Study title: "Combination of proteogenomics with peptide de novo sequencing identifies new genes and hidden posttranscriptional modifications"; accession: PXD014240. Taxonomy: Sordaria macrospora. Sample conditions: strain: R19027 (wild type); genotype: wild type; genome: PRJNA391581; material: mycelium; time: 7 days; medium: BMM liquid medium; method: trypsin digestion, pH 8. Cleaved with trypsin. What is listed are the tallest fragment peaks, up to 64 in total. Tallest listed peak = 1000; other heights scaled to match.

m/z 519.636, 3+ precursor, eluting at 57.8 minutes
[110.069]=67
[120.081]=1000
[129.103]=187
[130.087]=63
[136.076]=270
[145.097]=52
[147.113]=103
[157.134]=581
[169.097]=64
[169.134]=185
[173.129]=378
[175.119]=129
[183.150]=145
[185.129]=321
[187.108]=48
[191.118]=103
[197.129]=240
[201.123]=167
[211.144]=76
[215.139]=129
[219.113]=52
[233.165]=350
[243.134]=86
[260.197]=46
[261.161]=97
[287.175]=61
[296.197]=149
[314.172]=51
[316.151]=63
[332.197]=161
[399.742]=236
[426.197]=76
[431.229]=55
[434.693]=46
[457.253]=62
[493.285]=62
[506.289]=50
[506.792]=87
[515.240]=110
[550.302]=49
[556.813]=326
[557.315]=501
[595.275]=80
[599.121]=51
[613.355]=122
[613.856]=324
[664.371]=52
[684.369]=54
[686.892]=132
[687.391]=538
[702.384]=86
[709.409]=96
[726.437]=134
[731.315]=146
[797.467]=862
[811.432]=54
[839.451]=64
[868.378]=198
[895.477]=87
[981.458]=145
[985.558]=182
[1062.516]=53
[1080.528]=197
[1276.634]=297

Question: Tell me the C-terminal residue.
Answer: Residue: arginine (R).

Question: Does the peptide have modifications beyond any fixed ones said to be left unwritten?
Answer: Modifications to report: none.

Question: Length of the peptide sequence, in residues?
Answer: A total of 14 residues.

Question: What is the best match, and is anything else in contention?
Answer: {"ALFITVDAPQLGRR": "99%"}

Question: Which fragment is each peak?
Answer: 120.081 is Imm-F, 157.134 is a2+, 175.119 is y1+, 185.129 is b2+, 316.151 is int TVD, 332.197 is b3+, 506.289 is y9++, 556.813 is y10++, 613.355 is y11++, 686.892 is y12++, 709.409 is y6-NH3+, 726.437 is y6+, 895.477 is y8-NH3+
Another precursor seems to contribute: SIAPIYGVPVVLHTDHC[Carbamidomethyl]AK (4+, m/z 520.03): 147.113 is y1+, 201.123 is b2+, 515.240 is y4+, 702.384 is b7+, 731.315 is y6+, 868.378 is y7+, 981.458 is y8+, 1080.528 is y9+